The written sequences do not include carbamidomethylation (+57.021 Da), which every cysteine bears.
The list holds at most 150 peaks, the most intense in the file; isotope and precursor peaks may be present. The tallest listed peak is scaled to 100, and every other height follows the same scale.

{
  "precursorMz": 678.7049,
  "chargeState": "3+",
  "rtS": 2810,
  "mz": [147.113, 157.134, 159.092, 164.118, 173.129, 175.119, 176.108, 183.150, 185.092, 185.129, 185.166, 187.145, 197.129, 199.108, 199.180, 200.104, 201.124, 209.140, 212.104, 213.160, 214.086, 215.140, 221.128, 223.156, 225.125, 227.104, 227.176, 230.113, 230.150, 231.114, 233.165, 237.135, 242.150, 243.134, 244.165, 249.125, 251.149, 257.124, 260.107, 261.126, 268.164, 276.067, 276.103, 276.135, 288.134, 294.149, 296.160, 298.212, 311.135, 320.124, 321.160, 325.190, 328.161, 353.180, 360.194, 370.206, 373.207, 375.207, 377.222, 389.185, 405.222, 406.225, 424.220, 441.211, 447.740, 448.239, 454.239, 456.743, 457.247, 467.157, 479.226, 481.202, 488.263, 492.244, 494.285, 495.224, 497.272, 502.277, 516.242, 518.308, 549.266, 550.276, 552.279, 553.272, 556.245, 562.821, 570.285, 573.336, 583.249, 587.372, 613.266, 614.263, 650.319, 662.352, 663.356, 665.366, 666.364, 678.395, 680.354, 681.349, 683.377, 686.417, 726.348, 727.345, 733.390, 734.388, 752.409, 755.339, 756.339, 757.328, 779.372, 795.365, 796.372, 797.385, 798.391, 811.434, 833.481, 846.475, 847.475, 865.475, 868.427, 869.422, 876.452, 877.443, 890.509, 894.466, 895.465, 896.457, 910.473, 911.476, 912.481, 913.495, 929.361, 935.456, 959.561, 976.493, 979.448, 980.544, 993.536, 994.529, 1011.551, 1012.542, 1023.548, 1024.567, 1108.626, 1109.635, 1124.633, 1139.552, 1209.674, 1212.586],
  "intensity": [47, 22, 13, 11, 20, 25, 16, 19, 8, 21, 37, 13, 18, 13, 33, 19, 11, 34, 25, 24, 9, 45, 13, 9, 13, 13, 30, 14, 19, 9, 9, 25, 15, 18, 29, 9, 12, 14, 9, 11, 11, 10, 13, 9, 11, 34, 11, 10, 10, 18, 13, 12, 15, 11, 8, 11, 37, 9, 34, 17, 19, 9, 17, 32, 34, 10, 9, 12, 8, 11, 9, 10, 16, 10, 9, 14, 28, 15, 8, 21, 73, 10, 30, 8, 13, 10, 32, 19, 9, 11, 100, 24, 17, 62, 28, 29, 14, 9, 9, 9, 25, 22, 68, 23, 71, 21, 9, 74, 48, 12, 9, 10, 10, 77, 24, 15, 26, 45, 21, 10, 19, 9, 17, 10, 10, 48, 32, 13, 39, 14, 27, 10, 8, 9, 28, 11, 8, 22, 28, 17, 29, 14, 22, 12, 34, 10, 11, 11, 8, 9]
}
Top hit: ELAQQIQTVILALGDFM(ox)K
Assignment confidence: 99%
Formula: C91H152N22O28S
Theoretical neutral mass: 2033.0867 Da
Precursor mass error: +3.0 ppm
Matched intensity: 47%
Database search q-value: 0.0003
Residues whose order the peaks leave open: E1-L2, A3-Q5
Fragment annotation:
m/z 613.266: y5+
m/z 797.385: y7+
m/z 549.266: y5-CH4SO+
m/z 733.390: y7-CH4SO+
m/z 726.348: y6+
m/z 662.352: y6-CH4SO+
m/z 894.466: b8-H2O+
m/z 147.113: y1+
m/z 215.140: a2+
m/z 846.475: y8-CH4SO+
m/z 910.473: y8+
m/z 377.222: y3-CH4SO+
m/z 294.149: y2+
m/z 441.211: y3+
m/z 895.465: b8-H2O+ isotope
m/z 570.285: b5+
m/z 552.279: b5-H2O+
m/z 1011.551: b9+
m/z 665.366: b6-H2O+
m/z 663.356: y6-CH4SO+ isotope
m/z 959.561: y9-CH4SO+
m/z 993.536: b9-H2O+
m/z 912.481: b8+
m/z 683.377: b6+
m/z 614.263: y5+ isotope
m/z 798.391: y7+ isotope
m/z 727.345: y6+ isotope
m/z 1023.548: y9+
m/z 847.475: y8-CH4SO+ isotope
m/z 734.388: y7-CH4SO+ isotope
m/z 230.150: y2-CH4SO+
m/z 320.124: int. GDF
m/z 243.134: b2+
m/z 424.220: b4-H2O+
m/z 328.161: int. AQQ
m/z 242.150: int. ALG
m/z 811.434: b7+
m/z 666.364: b6-H2O+ isotope
m/z 911.476: y8+ isotope
m/z 556.245: y4+
m/z 225.125: b2-H2O+
m/z 1124.633: b10+
m/z 467.157: int. GDFM(ox)
m/z 296.160: b3-H2O+
m/z 370.206: int. QQI
m/z 492.244: y4-CH4SO+
m/z 298.212: int. ILA
m/z 779.372: y7-H2O+

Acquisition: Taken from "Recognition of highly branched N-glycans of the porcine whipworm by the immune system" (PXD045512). The sample was sourced from Trichuris suis. The proteins were cleaved with trypsin. The experiment used Q Exactive as its mass spectrometer.